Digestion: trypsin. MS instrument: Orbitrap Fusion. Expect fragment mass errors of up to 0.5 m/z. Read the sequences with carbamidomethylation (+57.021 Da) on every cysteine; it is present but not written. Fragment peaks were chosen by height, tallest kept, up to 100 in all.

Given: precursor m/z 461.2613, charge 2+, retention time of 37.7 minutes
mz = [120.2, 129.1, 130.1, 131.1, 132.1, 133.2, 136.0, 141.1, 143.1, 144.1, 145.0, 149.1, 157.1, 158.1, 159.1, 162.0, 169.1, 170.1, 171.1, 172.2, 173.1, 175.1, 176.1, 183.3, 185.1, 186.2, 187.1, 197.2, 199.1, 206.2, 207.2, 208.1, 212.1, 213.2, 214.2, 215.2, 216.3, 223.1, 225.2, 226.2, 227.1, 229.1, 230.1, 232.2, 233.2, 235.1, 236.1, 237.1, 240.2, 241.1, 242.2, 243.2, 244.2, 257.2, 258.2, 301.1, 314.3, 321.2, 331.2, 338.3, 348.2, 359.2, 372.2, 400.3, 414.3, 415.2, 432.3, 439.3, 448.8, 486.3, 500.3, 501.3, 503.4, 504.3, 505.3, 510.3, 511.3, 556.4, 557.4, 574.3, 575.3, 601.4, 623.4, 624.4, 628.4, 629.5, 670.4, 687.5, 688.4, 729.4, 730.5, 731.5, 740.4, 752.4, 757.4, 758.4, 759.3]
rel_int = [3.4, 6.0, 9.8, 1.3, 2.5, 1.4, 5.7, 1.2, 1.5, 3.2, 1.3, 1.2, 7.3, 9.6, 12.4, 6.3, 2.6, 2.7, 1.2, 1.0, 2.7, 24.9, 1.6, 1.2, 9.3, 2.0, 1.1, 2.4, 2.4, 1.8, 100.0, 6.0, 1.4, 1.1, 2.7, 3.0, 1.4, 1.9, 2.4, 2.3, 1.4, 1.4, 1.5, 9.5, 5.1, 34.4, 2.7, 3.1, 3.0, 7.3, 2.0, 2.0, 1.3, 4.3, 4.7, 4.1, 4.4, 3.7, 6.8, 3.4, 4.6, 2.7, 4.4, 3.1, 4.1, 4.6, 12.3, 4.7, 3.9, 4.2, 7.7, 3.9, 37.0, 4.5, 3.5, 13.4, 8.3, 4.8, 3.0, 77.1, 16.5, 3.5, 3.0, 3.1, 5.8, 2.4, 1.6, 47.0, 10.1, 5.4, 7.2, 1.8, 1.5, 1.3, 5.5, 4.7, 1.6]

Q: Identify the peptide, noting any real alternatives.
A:
* SFIAATGVR (0.99)

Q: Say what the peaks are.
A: 207.2 -> a2 | 574.3 -> y6 | 687.5 -> y7 | 503.4 -> y5 | 235.1 -> b2 | 175.1 -> y1 | 575.3 -> y6 M+1 | 432.3 -> y4 | 688.4 -> y7 M+1 | 158.1 -> y1-NH3 | 157.1 -> y1-H2O | 331.2 -> y3 | 729.4 -> b8-H2O | 556.4 -> y6-H2O | 415.2 -> y4-NH3 | 348.2 -> b3 | 504.3 -> y5 M+1 | 257.2 -> y2-NH3 | 486.3 -> y5-NH3 | 414.3 -> y4-H2O